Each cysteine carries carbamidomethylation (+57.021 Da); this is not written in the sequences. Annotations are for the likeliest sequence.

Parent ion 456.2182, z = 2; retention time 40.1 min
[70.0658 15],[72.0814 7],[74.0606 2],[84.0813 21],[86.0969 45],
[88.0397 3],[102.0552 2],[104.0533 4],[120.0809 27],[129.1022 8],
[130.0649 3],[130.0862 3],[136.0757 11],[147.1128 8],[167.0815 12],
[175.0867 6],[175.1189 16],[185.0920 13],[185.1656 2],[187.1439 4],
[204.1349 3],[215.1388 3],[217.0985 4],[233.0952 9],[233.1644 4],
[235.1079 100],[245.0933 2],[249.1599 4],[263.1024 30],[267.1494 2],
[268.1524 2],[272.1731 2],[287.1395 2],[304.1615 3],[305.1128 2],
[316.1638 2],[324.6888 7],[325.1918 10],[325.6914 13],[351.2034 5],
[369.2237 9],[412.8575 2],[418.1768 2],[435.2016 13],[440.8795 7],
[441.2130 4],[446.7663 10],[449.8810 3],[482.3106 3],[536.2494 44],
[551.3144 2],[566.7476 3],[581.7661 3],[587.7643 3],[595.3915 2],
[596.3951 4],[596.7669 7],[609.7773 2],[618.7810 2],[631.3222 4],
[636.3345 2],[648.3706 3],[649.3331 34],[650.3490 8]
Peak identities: 175.1189 = y1, 304.1615 = y2, 435.2016 = y3, 536.2494 = y4, 649.3331 = y5, 263.1024 = b2, 418.1768 = y3-NH3, 631.3222 = y5-H2O, 316.1638 = y5-H2O++, 245.0933 = b2-H2O, 88.0397 = a1, 235.1079 = a2, 187.1439 = internal LT-CO, 215.1388 = internal LT, 233.0952 = internal TM, 74.0606 = immonium T, 86.0969 = immonium L/I, 102.0552 = immonium E, 104.0533 = immonium M, 120.0809 = immonium F
Candidates:
- DFLTMER, 99%
Modified residues: none; Formula: C39H62N10O13S; Monoisotopic mass: 910.4219 Da; Precursor error: -0.0 ppm; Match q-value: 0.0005

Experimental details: Sample from Psylliodes chrysocephalus. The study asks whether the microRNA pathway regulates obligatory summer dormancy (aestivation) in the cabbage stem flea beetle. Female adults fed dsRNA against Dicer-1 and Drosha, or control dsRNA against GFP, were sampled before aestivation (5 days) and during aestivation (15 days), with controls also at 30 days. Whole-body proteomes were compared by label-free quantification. Experimental condition: material: whole body, adult females (pool of 4). Digestion: trypsin. These are HCD spectra acquired on Q Exactive.